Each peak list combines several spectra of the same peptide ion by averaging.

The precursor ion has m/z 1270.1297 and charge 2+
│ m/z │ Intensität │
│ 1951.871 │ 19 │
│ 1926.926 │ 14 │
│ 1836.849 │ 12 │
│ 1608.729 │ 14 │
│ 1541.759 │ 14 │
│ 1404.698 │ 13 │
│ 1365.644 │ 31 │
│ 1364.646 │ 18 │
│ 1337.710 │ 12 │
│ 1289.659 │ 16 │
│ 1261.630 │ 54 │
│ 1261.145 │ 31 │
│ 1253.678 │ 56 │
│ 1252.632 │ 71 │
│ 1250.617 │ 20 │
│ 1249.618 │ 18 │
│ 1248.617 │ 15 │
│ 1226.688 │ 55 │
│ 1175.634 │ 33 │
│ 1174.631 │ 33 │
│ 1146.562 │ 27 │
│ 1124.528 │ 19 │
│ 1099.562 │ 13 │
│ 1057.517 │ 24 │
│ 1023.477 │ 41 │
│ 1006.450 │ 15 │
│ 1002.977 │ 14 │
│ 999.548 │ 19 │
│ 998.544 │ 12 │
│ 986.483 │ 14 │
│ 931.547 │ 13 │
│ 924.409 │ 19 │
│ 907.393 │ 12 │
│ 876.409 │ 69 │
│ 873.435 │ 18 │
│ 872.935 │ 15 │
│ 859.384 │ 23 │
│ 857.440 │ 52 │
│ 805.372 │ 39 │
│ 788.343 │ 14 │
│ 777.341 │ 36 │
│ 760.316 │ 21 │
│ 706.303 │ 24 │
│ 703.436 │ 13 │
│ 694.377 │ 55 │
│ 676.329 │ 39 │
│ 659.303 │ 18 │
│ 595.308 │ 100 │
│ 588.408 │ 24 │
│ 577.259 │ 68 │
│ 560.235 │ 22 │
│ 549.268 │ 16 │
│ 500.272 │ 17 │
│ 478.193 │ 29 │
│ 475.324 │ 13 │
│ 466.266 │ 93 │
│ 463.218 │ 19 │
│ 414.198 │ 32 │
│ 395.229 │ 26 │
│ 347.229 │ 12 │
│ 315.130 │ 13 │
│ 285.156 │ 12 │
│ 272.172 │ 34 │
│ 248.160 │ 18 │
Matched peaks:
248.160,y2
347.229,y3
475.324,y4
588.408,y5
703.436,y6
931.547,y8
1174.631,y11
1289.659,y12
1404.698,y13
1541.759,y14
1926.926,y18
1099.562,y21^2
500.272,b5
998.544,b10
1250.617,b12
1365.644,b13
1608.729,b16
1836.849,b18
1951.871,b19
1146.562,b22^2
1261.145,prec-H2O^2
1261.630,prec-NH3^2
315.130,NAE internal
1175.634,y11+i
Best match: VLESAIANAEHN(+0.98)DGADIDDLKVTK, 99%
Mods: deamidation on N12 | Chemical formula: C107H175N29O42 | Matched intensity: 27% | Backbone bonds with an ion: 13 of 23 | Source protein: Large ribosomal subunit protein uL22 (rplV, P61175) | Protein's organism: Escherichia coli | Order not fixed by the main ion series: V1-E3, S4-A5, A7-E10, G14-D16, I17-D18, T23-K24

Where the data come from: organism=Escherichia coli. The technique used to fragment the peptides was HCD.